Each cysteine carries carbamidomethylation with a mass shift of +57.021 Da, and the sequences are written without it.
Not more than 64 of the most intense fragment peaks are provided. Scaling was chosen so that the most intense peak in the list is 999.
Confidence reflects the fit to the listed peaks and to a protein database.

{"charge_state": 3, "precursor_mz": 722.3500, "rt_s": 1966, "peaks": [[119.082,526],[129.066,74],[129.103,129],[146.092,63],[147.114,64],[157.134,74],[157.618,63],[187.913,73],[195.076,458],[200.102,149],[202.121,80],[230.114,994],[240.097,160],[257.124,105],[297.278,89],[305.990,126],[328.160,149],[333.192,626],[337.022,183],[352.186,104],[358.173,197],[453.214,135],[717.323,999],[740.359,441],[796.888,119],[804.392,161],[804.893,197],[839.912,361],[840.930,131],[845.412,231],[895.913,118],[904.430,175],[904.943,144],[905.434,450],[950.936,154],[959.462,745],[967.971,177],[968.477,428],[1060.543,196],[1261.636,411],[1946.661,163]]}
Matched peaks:
147.114: y1+ +K
333.192: y2+ +W
717.323: y6+
845.412: y7+ +K
1261.636: y11+
740.359: y13++ +SM
804.392: y14++ +Q
839.912: y15++ +A
967.971: y17++ +QQ
230.114: b2+ +TQ
358.173: b3+ +Q
129.103: y1-H2O+
959.462: y17-NH3++
202.121: a2+
200.102: internal QA
257.124: internal QQ
328.160: internal QQA
804.893: y14++ isotope
968.477: y17++ isotope
Peptide candidates:
- TQQQAQSMTTTIKPGDDWK with an M+1 precursor	good, 90%
Elemental formula: C91H146N26O33S; Explained intensity: 64%; Backbone bonds with an ion: 10 of 18; Taxon: Homo sapiens; Measured neutral mass: 2164.028 Da (M+1 peak)

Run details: The biological material was derived from Homo sapiens. The experiment used HCD for fragmentation.